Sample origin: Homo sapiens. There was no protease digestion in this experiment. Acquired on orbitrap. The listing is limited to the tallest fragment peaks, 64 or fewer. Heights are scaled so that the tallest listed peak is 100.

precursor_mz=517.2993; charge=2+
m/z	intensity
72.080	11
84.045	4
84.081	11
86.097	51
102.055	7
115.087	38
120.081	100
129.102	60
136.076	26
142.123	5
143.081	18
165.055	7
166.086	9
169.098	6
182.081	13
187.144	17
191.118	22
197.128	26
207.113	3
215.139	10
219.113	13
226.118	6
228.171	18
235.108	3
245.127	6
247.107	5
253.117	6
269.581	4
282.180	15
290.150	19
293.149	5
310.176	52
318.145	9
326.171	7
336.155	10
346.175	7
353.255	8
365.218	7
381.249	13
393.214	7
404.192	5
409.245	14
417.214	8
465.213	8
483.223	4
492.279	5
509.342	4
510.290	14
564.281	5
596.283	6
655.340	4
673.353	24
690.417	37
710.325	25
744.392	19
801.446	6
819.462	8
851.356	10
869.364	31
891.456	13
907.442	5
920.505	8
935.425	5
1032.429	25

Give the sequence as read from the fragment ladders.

Precursor m/z 517.2993, charge 2+, neutral mass 1032.584 Da.

y series read C-terminus first; origin at water plus a proton (19.018):
y1 182.081: +163.063 = Y
y2 310.176: +128.095 = K
y3 409.245: +99.069 = V
y(n) 690.417: +281.172 = residues not identified by this step
y(n) 819.462: +129.045 = E
y(n) 920.505: +101.043 = T
Spacing between the final y ion and MH+: 113.09 = L/I

These steps get as far as LTE[gap 281.172]VKY, leaving the gaps open. Any L could be I.

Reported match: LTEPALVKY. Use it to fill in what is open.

281.172 Da is PAL, whose residues add up to 281.174.
Whole peptide: calculated 1032.586 Da, measured 1032.584.

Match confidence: firm
What each peak is: 72.080: V immonium; 84.045: E-H2O immonium; 84.081: K-NH3 immonium; 86.097: L/I immonium; 102.055: E immonium; 136.076: Y immonium; 182.081: y1; 187.144: a2; 197.128: b2-H2O; 215.139: b2; 282.180: internal PAL; 293.149: y2-NH3; 310.176: y2; 326.171: b3-H2O; 381.249: internal PALV; 409.245: y3; 509.342: internal PALVK; 690.417: y6; 801.446: y7-H2O; 819.462: y7; 920.505: y8
Probable second peptide in the scan: AAFAYTVKY/2 at m/z 517.27, with 143.081: b2; 290.150: b3; 510.290: y4; 673.353: y5; 744.392: y6; 891.456: y7